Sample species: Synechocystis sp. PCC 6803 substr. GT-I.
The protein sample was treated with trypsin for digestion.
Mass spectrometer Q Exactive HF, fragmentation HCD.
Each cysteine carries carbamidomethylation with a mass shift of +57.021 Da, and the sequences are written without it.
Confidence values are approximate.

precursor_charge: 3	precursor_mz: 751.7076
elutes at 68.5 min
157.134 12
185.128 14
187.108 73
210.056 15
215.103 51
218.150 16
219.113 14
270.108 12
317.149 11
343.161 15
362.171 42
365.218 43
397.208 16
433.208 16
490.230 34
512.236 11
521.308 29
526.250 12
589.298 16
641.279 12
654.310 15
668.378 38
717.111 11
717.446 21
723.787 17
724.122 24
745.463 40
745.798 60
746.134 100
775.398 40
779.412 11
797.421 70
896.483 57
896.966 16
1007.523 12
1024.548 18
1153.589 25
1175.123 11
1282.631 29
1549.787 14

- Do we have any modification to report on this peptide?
  No, there is none to report.

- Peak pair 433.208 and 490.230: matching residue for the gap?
  The difference is 57.022, which corresponds to glycine (G), residue mass 57.021.

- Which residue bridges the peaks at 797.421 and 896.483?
  The gap is 99.062, which matches valine (V), residue mass 99.068.

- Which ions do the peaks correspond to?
  218.150 y2 +AK, 365.218 y3 +F, 521.308 y5 +GV, 668.378 y6 +F, 797.421 y7 +E, 896.483 y8 +V, 1024.548 y9 +Q, 1153.589 y10 +E, 1282.631 y11 +E, 1549.787 y14 +PGL, 775.398 y14²⁺, 215.103 b2 +DV, 362.171 b3 +F, 433.208 b4 +A, 490.230 b5 +G, 589.298 b6 +V, 779.412 y7-H2O, 1007.523 y9-NH3, 187.108 a2, 219.113 internal FA, 270.108 internal DPG, 343.161 internal AGVD, 397.208 internal PGLE, 526.250 internal PGLEE, 654.310 internal PGLEEQ

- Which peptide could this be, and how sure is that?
  DVFAGVDPGLEEQVEFGVFAK
How sure: 99%

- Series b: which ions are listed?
  b2, b3, b4, b5 and b6.

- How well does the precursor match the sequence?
  The calculated m/z equals 751.7073; accordingly, the error equals +0.4 ppm.